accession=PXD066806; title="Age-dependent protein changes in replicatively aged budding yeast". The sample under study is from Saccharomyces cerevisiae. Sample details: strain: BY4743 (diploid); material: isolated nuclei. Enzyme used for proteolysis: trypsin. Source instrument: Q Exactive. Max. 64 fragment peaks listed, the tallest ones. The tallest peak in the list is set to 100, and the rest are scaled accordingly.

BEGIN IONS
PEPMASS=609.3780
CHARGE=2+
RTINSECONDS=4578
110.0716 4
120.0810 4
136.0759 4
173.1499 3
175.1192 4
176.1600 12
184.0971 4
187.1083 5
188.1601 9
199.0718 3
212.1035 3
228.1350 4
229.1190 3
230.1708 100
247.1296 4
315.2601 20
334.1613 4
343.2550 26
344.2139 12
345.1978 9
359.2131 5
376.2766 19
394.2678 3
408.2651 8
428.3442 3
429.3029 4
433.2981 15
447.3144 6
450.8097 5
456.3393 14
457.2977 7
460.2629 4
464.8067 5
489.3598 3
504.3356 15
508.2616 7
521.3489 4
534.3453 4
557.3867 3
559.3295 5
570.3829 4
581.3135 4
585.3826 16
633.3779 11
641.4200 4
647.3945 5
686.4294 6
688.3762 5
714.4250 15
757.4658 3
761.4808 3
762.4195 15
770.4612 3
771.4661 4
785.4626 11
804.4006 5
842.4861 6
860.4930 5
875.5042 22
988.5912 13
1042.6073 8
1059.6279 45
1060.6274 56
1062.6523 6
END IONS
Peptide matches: {"(tmt)-LLEEAGK(tmt)": 0.50, "(tmt)-IIEEAGK(tmt)": 0.50}
Observed mass: 1216.741 Da
Labelled peaks for the leading candidate: y1 = 376.28, y2 = 433.30, y3 = 504.34, y4 = 633.38, y5 = 762.42, y6 = 875.50, b1 = 343.26, b2 = 456.34, b3 = 585.38, b4 = 714.43, b5 = 785.46, b6 = 842.49, a1 = 315.26, a2 = 428.34, a3 = 557.39, a4 = 686.43, a5 = 757.47, whole tag = 230.17